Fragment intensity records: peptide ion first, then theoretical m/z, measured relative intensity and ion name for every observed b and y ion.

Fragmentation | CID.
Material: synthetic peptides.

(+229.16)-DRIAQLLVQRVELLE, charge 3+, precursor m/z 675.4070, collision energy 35
m/z 251.153 (I 0.08) b2 2+
m/z 261.145 (I 0.10) y2
m/z 343.213 (I 0.08) b4 2+
m/z 345.197 (I 0.08) b1
m/z 407.243 (I 0.30) b5 2+
m/z 463.785 (I 0.25) b6 2+
m/z 493.287 (I 0.08) y8 2+
m/z 501.298 (I 0.03) b2
m/z 520.327 (I 0.58) b7 2+
m/z 569.861 (I 0.33) b8 2+
m/z 602.340 (I 0.05) y5
m/z 614.382 (I 0.03) b3
m/z 633.890 (I 0.23) b9 2+
m/z 685.419 (I 0.03) b4
m/z 711.941 (I 0.10) b10 2+
m/z 758.441 (I 0.08) y6
m/z 761.475 (I 0.10) b11 2+
m/z 813.478 (I 0.08) b5
m/z 825.996 (I 0.93) b12 2+
m/z 840.512 (I 0.28) y14 2+
m/z 882.538 (I 1.00) b13 2+
m/z 886.499 (I 0.20) y7
m/z 926.562 (I 0.15) b6
m/z 939.080 (I 0.55) b14 2+
m/z 985.568 (I 0.33) y8
m/z 1039.646 (I 0.05) b7
m/z 1098.652 (I 0.18) y9
m/z 1138.715 (I 0.03) b8
m/z 1211.736 (I 0.05) y10

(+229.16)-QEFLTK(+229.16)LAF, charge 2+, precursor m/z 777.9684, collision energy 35
m/z 358.229 (I 0.12) b1
m/z 487.271 (I 0.22) b2
m/z 603.368 (I 0.70) b6 2+
m/z 634.340 (I 0.15) b3
m/z 659.910 (I 1.00) b7 2+
m/z 695.429 (I 0.82) b8 2+
m/z 707.465 (I 0.10) y4
m/z 747.424 (I 0.17) b4
m/z 808.513 (I 0.15) y5
m/z 848.472 (I 0.09) b5
m/z 921.597 (I 0.13) y6
m/z 1068.666 (I 0.23) y7
m/z 1197.708 (I 0.16) y8

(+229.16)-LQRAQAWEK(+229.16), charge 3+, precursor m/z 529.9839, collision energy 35
m/z 253.163 (I 0.02) y2 2+
m/z 314.211 (I 0.22) b3 2+
m/z 343.254 (I 0.19) b1
m/z 346.202 (I 0.03) y3 2+
m/z 349.729 (I 0.08) b4 2+
m/z 376.276 (I 0.78) y1
m/z 381.721 (I 0.01) y4 2+
m/z 413.758 (I 0.29) b5 2+
m/z 445.750 (I 0.02) y5 2+
m/z 449.277 (I 0.20) b6 2+
m/z 471.313 (I 0.23) b2
m/z 481.269 (I 0.03) y6 2+
m/z 505.318 (I 1.00) y2
m/z 542.317 (I 0.12) b7 2+
m/z 559.319 (I 0.07) y7 2+
m/z 606.838 (I 0.58) b8 2+
m/z 623.349 (I 0.34) y8 2+
m/z 627.414 (I 0.05) b3
m/z 691.398 (I 0.68) y3
m/z 698.451 (I 0.11) b4
m/z 762.435 (I 0.36) y4
m/z 826.510 (I 0.06) b5
m/z 890.493 (I 0.06) y5
m/z 897.547 (I 0.07) b6
m/z 961.530 (I 0.10) y6
m/z 1083.626 (I 0.06) b7
m/z 1212.669 (I 0.05) b8

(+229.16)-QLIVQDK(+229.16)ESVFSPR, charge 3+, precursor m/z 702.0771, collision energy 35
m/z 272.172 (I 0.04) y2
m/z 358.229 (I 0.20) b1
m/z 359.204 (I 0.07) y3
m/z 471.313 (I 0.21) b2
m/z 506.272 (I 0.06) y4
m/z 584.397 (I 0.25) b3
m/z 589.840 (I 1.00) y8 2+
m/z 605.341 (I 0.06) y5
m/z 642.408 (I 0.13) b7 2+
m/z 647.354 (I 0.10) y9 2+
m/z 683.465 (I 0.16) b4
m/z 692.373 (I 0.28) y6
m/z 706.929 (I 0.07) b8 2+
m/z 711.383 (I 0.06) y10 2+
m/z 750.445 (I 0.21) b9 2+
m/z 760.917 (I 0.28) y11 2+
m/z 799.980 (I 0.32) b10 2+
m/z 811.524 (I 0.06) b5
m/z 817.459 (I 0.26) y12 2+
m/z 821.415 (I 0.08) y7
m/z 873.514 (I 0.50) b11 2+
m/z 917.030 (I 0.16) b12 2+
m/z 926.551 (I 0.61) b6
m/z 965.556 (I 0.31) b13 2+
m/z 1178.673 (I 0.05) y8
m/z 1293.700 (I 0.02) y9
m/z 1520.827 (I 0.02) y11

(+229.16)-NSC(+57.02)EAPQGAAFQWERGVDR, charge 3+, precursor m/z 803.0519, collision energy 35
m/z 301.672 (I 0.08) y5 2+
m/z 344.213 (I 0.03) b1
m/z 431.245 (I 0.03) b2
m/z 446.236 (I 0.05) y4
m/z 523.262 (I 0.01) y8 2+
m/z 591.276 (I 0.03) b3
m/z 596.797 (I 0.01) y9 2+
m/z 602.337 (I 0.01) y5
m/z 632.315 (I 0.02) y10 2+
m/z 667.834 (I 0.01) y11 2+
m/z 696.344 (I 0.03) y12 2+
m/z 720.318 (I 0.19) b4
m/z 760.374 (I 0.02) y13 2+
m/z 791.356 (I 0.28) b5
m/z 808.900 (I 0.01) y14 2+
m/z 844.419 (I 0.25) y15 2+
m/z 908.940 (I 0.03) y16 2+
m/z 981.460 (I 0.05) b15 2+
m/z 988.955 (I 0.04) y17 2+
m/z 1009.971 (I 0.01) b16 2+
m/z 1016.467 (I 0.04) b7
m/z 1032.471 (I 0.14) y18 2+
m/z 1045.517 (I 0.03) y8
m/z 1059.505 (I 0.05) b17 2+
m/z 1073.488 (I 0.03) b8
m/z 1117.018 (I 1.00) b18 2+
m/z 1144.525 (I 0.02) b9
m/z 1215.562 (I 0.03) b10
m/z 1362.631 (I 0.02) b11
m/z 1490.690 (I 0.01) b12
m/z 1805.811 (I 0.02) b14

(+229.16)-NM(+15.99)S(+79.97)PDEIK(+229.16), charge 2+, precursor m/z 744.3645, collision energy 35
m/z 344.213 (I 0.06) b1
m/z 376.276 (I 0.24) y1
m/z 489.360 (I 0.17) y2
m/z 491.249 (I 0.05) b2
m/z 572.762 (I 0.02) y7 2+
m/z 618.402 (I 0.49) y3
m/z 658.247 (I 0.06) b3
m/z 733.429 (I 0.02) y4
m/z 830.482 (I 1.00) y5
m/z 870.327 (I 0.26) b5
m/z 997.480 (I 0.01) y6
m/z 999.369 (I 0.09) b6
m/z 1112.453 (I 0.10) b7
m/z 1144.516 (I 0.02) y7

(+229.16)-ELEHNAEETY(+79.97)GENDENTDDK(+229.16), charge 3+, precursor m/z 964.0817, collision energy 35
m/z 359.213 (I 0.09) b1
m/z 369.703 (I 0.04) b4 2+
m/z 376.276 (I 0.50) y1
m/z 426.724 (I 0.14) b5 2+
m/z 462.243 (I 0.17) b6 2+
m/z 472.297 (I 0.07) b2
m/z 491.303 (I 0.38) y2
m/z 526.764 (I 0.29) b7 2+
m/z 533.249 (I 0.02) y7 2+
m/z 590.270 (I 0.03) y8 2+
m/z 591.285 (I 0.46) b8 2+
m/z 601.339 (I 0.32) b3
m/z 606.330 (I 0.31) y3
m/z 641.809 (I 0.24) b9 2+
m/z 654.791 (I 0.01) y9 2+
m/z 683.302 (I 0.03) y10 2+
m/z 707.377 (I 0.31) y4
m/z 738.398 (I 0.37) b4
m/z 763.324 (I 0.40) b10 2+
m/z 791.835 (I 0.37) b11 2+
m/z 804.817 (I 0.25) y11 2+
m/z 821.420 (I 0.59) y5
m/z 852.441 (I 0.28) b5
m/z 855.341 (I 0.14) y12 2+
m/z 856.356 (I 1.00) b12 2+
m/z 913.378 (I 0.65) b13 2+
m/z 919.862 (I 0.34) y13 2+
m/z 923.478 (I 0.69) b6
m/z 950.463 (I 0.39) y6
m/z 970.891 (I 0.17) b14 2+
m/z 984.383 (I 0.05) y14 2+
m/z 1019.902 (I 0.06) y15 2+
m/z 1035.412 (I 0.67) b15 2+
m/z 1052.521 (I 0.34) b7
m/z 1065.490 (I 0.34) y7
m/z 1076.923 (I 0.07) y16 2+
m/z 1092.434 (I 0.38) b16 2+
m/z 1142.958 (I 0.15) b17 2+
m/z 1145.453 (I 0.12) y17 2+
m/z 1179.533 (I 0.37) y8
m/z 1181.564 (I 0.38) b8
m/z 1200.471 (I 0.40) b18 2+
m/z 1209.974 (I 0.07) y18 2+
m/z 1257.985 (I 0.32) b19 2+
m/z 1266.516 (I 0.07) y19 2+
m/z 1282.611 (I 0.09) b9
m/z 1308.575 (I 0.14) y9
m/z 1365.597 (I 0.48) y10
m/z 1525.641 (I 0.11) b10
m/z 1582.662 (I 0.02) b11
m/z 1608.626 (I 0.10) y11
m/z 1709.674 (I 0.05) y12
m/z 1711.705 (I 0.05) b12
m/z 1967.759 (I 0.01) y14

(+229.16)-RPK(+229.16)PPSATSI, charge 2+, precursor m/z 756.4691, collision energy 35
m/z 386.271 (I 0.40) b1
m/z 483.324 (I 0.02) b2
m/z 517.847 (I 0.06) b5 2+
m/z 561.363 (I 0.26) b6 2+
m/z 563.837 (I 0.01) y9 2+
m/z 575.304 (I 0.03) y6
m/z 596.882 (I 0.33) b7 2+
m/z 647.406 (I 0.83) b8 2+
m/z 672.356 (I 0.80) y7
m/z 690.922 (I 1.00) b9 2+
m/z 840.582 (I 0.46) b3
m/z 937.635 (I 0.03) b4
m/z 1029.614 (I 0.02) y8
m/z 1121.719 (I 0.02) b6
m/z 1126.667 (I 0.68) y9
m/z 1192.757 (I 0.08) b7
m/z 1293.804 (I 0.05) b8

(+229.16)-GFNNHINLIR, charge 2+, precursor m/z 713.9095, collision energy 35
m/z 287.192 (I 0.09) b1
m/z 288.203 (I 0.04) y2
m/z 383.240 (I 0.02) y6 2+
m/z 400.206 (I 0.29) b5 2+
m/z 401.287 (I 0.07) y3
m/z 434.260 (I 0.10) b2
m/z 456.748 (I 0.18) b6 2+
m/z 513.770 (I 1.00) b7 2+
m/z 515.330 (I 0.20) y4
m/z 548.303 (I 0.18) b3
m/z 570.817 (I 0.86) y9 2+
m/z 626.854 (I 0.18) b9 2+
m/z 628.414 (I 0.13) y5
m/z 662.346 (I 0.24) b4
m/z 765.473 (I 0.22) y6
m/z 799.405 (I 0.30) b5
m/z 879.516 (I 0.13) y7
m/z 912.489 (I 0.27) b6
m/z 993.559 (I 0.16) y8
m/z 1026.532 (I 0.08) b7
m/z 1139.616 (I 0.14) b8
m/z 1140.627 (I 0.16) y9
m/z 1252.700 (I 0.32) b9

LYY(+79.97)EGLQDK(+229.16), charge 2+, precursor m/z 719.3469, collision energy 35
m/z 277.155 (I 0.09) b2
m/z 376.276 (I 0.63) y1
m/z 395.237 (I 0.03) y5 2+
m/z 459.758 (I 0.04) y6 2+
m/z 491.303 (I 0.88) y2
m/z 520.184 (I 0.74) b3
m/z 581.273 (I 0.46) y7 2+
m/z 619.361 (I 0.98) y3
m/z 649.227 (I 0.60) b4
m/z 662.805 (I 0.23) y8 2+
m/z 706.248 (I 0.17) b5
m/z 732.445 (I 0.24) y4
m/z 789.467 (I 1.00) y5
m/z 819.332 (I 0.31) b6
m/z 918.509 (I 0.67) y6
m/z 947.391 (I 0.33) b7
m/z 1062.418 (I 0.34) b8
m/z 1161.539 (I 0.31) y7

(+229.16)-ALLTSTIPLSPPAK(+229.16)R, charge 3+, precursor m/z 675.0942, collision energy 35
m/z 301.207 (I 0.08) b1
m/z 350.737 (I 0.01) y4 2+
m/z 399.263 (I 0.21) y5 2+
m/z 414.291 (I 0.11) b2
m/z 442.779 (I 0.10) y6 2+
m/z 499.321 (I 0.02) y7 2+
m/z 527.375 (I 0.16) b3
m/z 532.377 (I 0.02) y2
m/z 547.848 (I 1.00) y8 2+
m/z 604.390 (I 0.07) y9 2+
m/z 628.423 (I 0.10) b4
m/z 654.914 (I 0.08) y10 2+
m/z 698.430 (I 0.11) y11 2+
m/z 700.467 (I 0.05) y4
m/z 715.455 (I 0.05) b5
m/z 748.954 (I 0.21) y12 2+
m/z 797.519 (I 0.27) y5
m/z 805.496 (I 0.10) y13 2+
m/z 816.503 (I 0.21) b6
m/z 862.038 (I 0.14) y14 2+
m/z 884.552 (I 0.14) y6
m/z 925.082 (I 0.08) b14 2+
m/z 929.587 (I 0.22) b7
m/z 997.636 (I 0.04) y7
m/z 1094.688 (I 0.40) y8
m/z 1139.724 (I 0.02) b9
m/z 1226.756 (I 0.02) b10